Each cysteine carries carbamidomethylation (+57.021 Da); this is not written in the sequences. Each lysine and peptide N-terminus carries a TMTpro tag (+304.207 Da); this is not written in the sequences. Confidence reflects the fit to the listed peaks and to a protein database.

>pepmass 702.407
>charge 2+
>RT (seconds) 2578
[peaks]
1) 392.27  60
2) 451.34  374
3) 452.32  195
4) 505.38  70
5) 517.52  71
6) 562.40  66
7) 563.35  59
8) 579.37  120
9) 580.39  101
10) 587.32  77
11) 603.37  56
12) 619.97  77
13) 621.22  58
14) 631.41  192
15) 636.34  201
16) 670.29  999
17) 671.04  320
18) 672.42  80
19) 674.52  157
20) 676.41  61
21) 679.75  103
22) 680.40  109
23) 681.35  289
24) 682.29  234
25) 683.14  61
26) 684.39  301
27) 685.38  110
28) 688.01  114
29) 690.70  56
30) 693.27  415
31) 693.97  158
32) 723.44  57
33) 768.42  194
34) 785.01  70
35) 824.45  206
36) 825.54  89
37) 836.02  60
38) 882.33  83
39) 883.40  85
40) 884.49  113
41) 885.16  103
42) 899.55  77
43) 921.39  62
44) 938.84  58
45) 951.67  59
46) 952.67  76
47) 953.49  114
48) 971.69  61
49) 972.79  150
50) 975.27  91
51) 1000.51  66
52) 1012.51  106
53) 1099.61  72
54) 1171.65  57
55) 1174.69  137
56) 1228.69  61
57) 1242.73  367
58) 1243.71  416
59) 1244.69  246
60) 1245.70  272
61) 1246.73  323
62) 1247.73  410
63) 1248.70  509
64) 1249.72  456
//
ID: SLMSTEK
Conf.: high, 99%
Formula: C48[13C]14H108N10[15N]4O19S | Calculated mass: 1402.7987 Da | Intensity explained: 23% | Backbone bonds with an ion: 6 of 6 | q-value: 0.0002 | Protein's organism: Homo sapiens | Order not fixed by the main ion series: none
Assignments:
392.27 b1
451.34 y1
505.38 b2
562.40 y2-H2O
580.39 y2
636.34 b3
681.35 y3
693.27 precursor-H2O(2+)
723.44 b4
768.42 y4
824.45 b5
825.54 b5 M+1
899.55 y5
953.49 b6
1012.51 y6

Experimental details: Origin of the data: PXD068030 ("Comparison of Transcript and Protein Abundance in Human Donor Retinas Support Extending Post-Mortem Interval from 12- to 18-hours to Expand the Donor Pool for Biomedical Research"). The sample was prepared from Homo sapiens. Sample details: material: retina (macular punch inferior to fovea); mixed in multiplex: post-mortem interval 12 h and 18 h, 7 donors; fraction: high pH fraction 29% acetonitrile. The enzyme used for digestion was trypsin. Which instrument and fragmentation? Orbitrap Eclipse and CID. Expect fragment mass errors of up to 0.5 m/z.